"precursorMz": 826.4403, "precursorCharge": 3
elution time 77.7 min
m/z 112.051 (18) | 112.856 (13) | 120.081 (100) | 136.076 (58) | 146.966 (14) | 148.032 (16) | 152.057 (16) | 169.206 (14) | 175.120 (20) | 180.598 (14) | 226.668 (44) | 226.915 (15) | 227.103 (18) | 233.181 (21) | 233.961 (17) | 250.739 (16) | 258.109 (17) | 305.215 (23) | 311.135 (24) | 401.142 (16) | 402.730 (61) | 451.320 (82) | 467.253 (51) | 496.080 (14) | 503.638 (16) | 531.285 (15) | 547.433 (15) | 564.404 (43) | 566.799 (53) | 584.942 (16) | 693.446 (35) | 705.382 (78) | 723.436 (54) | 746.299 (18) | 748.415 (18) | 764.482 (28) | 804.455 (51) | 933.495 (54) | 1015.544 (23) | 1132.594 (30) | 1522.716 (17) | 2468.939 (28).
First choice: (tmtpro)-NATNVEQAFMTMAAEIK(tmtpro) (confidence 99%)
Elemental formula: C95[13C]14H179N23[15N]4O33S2 | Monoisotopic mass: 2476.2951 Da | Precursor mass error: +1.6 ppm | Matched intensity: 41% | Observed mass: 2476.299 Da
Ions assigned: F immonium 120.081, intact tag 305.215, y1+ 451.320, y2+ 564.404, y3+ 693.446, b4+ 705.382, y4+ 764.482, b5+ 804.455, b6+ 933.495, b8+ 1132.594

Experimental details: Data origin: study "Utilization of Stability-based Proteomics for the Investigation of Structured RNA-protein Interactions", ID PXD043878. This sample is of Homo sapiens origin. Experimental condition: strain: LNCaP; material: nuclear lysate. Peptides were produced with trypsin as the protease. Fragment spectra were generated by HCD and measured on Orbitrap Exploris 480.